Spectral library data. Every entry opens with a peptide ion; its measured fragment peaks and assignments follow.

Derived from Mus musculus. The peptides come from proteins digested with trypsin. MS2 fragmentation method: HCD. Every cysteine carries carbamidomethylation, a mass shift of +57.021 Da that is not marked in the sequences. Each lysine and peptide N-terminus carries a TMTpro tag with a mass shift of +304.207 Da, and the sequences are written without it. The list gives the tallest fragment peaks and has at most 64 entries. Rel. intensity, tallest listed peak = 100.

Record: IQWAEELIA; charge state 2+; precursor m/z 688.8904
110.071 = 7.5, 120.081 = 21.9, 136.076 = 18.6, 136.845 = 8.5
155.256 = 5.9, 159.092 = 41.5 [W immonium], 185.569 = 9.6, 187.087 = 7.8
201.087 = 35.4 [int AE], 203.139 = 15.1 [y2], 213.672 = 7.7, 231.098 = 11.7 [int EE-CO]
241.082 = 12.8 [int EE-H2O], 245.077 = 8.9, 259.093 = 46.7 [int EE], 285.684 = 6.7
305.215 = 12.4 [whole tag], 306.379 = 7.4, 330.129 = 14.4 [int AEE], 354.166 = 8.9
366.723 = 11.9, 387.167 = 14.9 [int WAE], 390.305 = 8.1 [a1], 402.242 = 25.1
404.283 = 12.0, 418.300 = 29.7 [b1], 451.320 = 71.4, 531.384 = 18.5
546.357 = 64.2 [b2], 564.405 = 27.1, 635.440 = 11.8, 644.468 = 14.2
674.415 = 14.4, 732.437 = 78.3 [b3], 802.471 = 10.0, 803.474 = 77.0 [b4]
859.522 = 7.5, 864.465 = 13.2, 932.517 = 35.6 [b5], 1061.560 = 100.0 [b6]
1118.577 = 7.5, 1161.635 = 7.8, 1174.644 = 24.4 [b7]
Chance of being right: 0.99

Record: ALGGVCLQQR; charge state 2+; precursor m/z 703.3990
138.296 = 2.7, 138.407 = 4.3, 158.092 = 2.0 [y1-NH3], 175.119 = 9.4 [y1]
230.170 = 2.1, 232.177 = 2.0, 233.180 = 3.1, 286.151 = 2.2 [y2-NH3]
303.177 = 1.8 [y2], 305.214 = 5.0 [whole tag], 321.209 = 11.5, 348.257 = 4.0 [a1]
351.727 = 1.8, 376.251 = 20.5 [b1], 386.238 = 2.0, 396.199 = 1.5
402.181 = 1.5 [int CLQ], 404.283 = 3.2, 431.235 = 1.7 [y3], 431.743 = 1.3
433.273 = 2.2, 434.277 = 2.5, 461.341 = 3.7 [a2], 478.303 = 1.2
489.336 = 12.9 [b2], 546.358 = 3.3 [b3], 565.366 = 1.4, 574.428 = 1.2
602.420 = 14.3, 603.376 = 4.5 [b4], 616.380 = 1.6, 657.896 = 3.5
659.440 = 4.3, 659.479 = 2.0, 674.451 = 3.2, 675.414 = 1.6
685.403 = 8.6, 685.457 = 4.3, 687.324 = 1.3 [y5-NH3], 694.887 = 1.8 [precursor-NH3^2+]
771.468 = 2.2, 803.419 = 1.8 [y6], 860.442 = 2.9 [y7], 862.477 = 6.7 [b6]
917.460 = 12.0 [y8], 975.564 = 5.1 [b7], 1030.543 = 13.3 [y9], 1089.549 = 1.4
1101.585 = 3.6, 1103.617 = 5.0 [b8], 1173.613 = 4.9, 1176.627 = 2.0
1185.618 = 1.5, 1227.630 = 6.3, 1228.630 = 7.3, 1231.661 = 1.3
1243.658 = 3.4, 1244.655 = 57.6, 1245.655 = 100.0, 1245.784 = 1.5
1250.673 = 8.7, 1273.653 = 4.7, 1274.653 = 7.0, 1276.660 = 1.6
Chance of being right: 0.99